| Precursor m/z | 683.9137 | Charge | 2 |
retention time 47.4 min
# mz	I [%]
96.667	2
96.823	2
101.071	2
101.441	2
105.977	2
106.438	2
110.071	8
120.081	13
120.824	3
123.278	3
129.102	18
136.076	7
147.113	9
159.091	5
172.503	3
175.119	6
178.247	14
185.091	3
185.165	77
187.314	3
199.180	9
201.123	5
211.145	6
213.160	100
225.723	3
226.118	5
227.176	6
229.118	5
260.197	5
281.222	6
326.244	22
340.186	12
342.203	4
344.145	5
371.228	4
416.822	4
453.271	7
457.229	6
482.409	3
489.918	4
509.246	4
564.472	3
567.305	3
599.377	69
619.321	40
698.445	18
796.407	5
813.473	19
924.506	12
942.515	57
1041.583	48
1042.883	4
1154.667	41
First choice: VIIVEDVPLELK
Certainty: 99%
Alternatives: none
Molecular formula: C64H111N13O19; Calculated mass: 1365.8119 Da; Precursor mass error: +0.7 ppm; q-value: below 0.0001
Matched peaks: {"y1": 147.113, "y2": 260.197, "y5": 599.377, "y6": 698.445, "y7": 813.473, "y8": 942.515, "y9": 1041.583, "y10": 1154.667, "b2": 213.160, "b3": 326.244, "y1-18": 129.102, "y3-18": 371.228, "y8-18": 924.506, "a2": 185.165, "int II-28": 199.180, "int VE-28": 201.123, "int PL": 211.145, "int II": 227.176, "int VE": 229.118, "int PLE": 340.186, "int IVE": 342.203, "int VED": 344.145, "int PLEL": 453.271, "int IVED": 457.229}

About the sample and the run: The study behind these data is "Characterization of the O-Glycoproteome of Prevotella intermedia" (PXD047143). Origin (species): Prevotella intermedia ATCC 25611 = DSM 20706. The sample: strain: ATCC 25611. The digesting enzyme was trypsin. The experiment used Orbitrap Fusion Lumos as its mass spectrometer.